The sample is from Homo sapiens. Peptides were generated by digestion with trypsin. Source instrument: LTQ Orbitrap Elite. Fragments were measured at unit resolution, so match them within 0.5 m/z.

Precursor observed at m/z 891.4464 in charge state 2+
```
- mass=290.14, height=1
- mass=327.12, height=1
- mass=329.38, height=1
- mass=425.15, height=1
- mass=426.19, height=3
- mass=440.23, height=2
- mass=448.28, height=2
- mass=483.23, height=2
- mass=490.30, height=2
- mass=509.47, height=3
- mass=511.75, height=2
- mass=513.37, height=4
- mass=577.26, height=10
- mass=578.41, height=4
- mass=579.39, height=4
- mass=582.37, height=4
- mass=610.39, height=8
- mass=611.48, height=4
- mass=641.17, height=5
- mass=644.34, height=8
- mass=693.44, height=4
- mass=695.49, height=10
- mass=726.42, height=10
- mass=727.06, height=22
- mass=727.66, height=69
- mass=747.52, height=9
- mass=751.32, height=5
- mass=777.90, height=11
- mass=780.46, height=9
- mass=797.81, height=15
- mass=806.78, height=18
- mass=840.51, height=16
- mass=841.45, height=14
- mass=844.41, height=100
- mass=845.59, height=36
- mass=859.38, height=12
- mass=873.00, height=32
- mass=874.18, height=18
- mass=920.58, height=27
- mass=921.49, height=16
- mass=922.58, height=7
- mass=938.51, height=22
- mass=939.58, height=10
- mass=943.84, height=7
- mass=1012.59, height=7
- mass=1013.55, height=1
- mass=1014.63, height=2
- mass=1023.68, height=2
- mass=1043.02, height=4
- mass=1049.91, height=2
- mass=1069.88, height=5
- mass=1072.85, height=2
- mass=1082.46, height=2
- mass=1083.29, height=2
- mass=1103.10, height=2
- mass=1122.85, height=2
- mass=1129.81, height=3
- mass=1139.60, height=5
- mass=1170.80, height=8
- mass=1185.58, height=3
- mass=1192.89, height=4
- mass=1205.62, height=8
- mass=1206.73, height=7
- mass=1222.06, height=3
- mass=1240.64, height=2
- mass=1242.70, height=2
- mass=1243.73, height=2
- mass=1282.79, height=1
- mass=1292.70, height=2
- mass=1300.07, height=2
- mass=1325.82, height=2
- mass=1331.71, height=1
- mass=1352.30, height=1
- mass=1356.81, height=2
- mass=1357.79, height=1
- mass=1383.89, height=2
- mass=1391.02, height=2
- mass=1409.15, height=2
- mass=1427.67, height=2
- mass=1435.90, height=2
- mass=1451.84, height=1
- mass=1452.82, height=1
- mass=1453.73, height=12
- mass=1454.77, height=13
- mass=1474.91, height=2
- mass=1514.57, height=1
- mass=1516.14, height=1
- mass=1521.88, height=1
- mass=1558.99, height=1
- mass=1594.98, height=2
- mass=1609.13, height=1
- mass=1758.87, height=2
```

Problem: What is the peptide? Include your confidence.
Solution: AVGTPGGGGGGAVPGISAM(+15.99)SR(+10.01) 99%

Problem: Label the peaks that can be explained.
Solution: 577.26 = y5, 747.52 = y7, 844.41 = y8, 1014.63 = y10, 1185.58 = y13, 1356.81 = y16, 1453.73 = y17, 727.66 = y17^2+, 777.90 = y18^2+, 806.78 = y19^2+, 426.19 = b5, 483.23 = b6, 938.51 = b13, 1205.62 = b16, 1292.70 = b17, 693.44 = b10-H2O, 751.32 = b11-NH3, 920.58 = b13-H2O, 578.41 = y5 isotope, 845.59 = y8 isotope, 921.49 = b13-H2O isotope, 939.58 = b13 isotope, 1206.73 = b16 isotope, 1357.79 = y16 isotope, 1454.77 = y17 isotope